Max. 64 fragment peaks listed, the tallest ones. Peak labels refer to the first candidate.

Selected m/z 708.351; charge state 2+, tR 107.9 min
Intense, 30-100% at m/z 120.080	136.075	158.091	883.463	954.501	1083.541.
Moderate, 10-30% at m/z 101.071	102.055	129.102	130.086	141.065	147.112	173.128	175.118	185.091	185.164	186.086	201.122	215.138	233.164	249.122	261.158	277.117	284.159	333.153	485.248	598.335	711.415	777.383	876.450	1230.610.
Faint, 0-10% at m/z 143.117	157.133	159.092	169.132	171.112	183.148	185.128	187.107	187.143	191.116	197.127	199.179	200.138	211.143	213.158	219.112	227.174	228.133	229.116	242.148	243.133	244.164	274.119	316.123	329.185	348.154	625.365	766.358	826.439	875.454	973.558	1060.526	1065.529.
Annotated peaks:
immonium E: 102.055
immonium F: 120.080
immonium Y: 136.075
a2: 158.091
y1: 175.118
b2: 186.086
internal-AF-CO: 191.116
internal-LL-CO: 199.179
internal-DL-CO: 201.122
internal-AF: 219.112
internal-LL: 227.174
internal-DL: 229.116
internal-LF-CO: 233.164
internal-FE-CO: 249.122
internal-LF: 261.158
internal-FE: 277.117
b3: 333.153
internal-AFE: 348.154
y3: 485.248
y4: 598.335
y5: 711.415
y6: 826.439
y7: 883.463
y8: 954.501
y9-H2O: 1065.529
y9: 1083.541
y10: 1230.610
Best match: NAFEAGDLLFYR
Reliability: very strong, 99%
PTMs: none
Formula: C66H94N16O19
Theoretical neutral mass: 1414.6881 Da
Explained intensity: 63%
Backbone bonds with an ion: 9 of 11
Neutral mass: 1414.687 Da
Order not fixed by the main ion series: N1-A2, F10-Y11

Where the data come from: Digestion was done with trypsin. Instrument = Q Exactive Plus; fragmentation = HCD.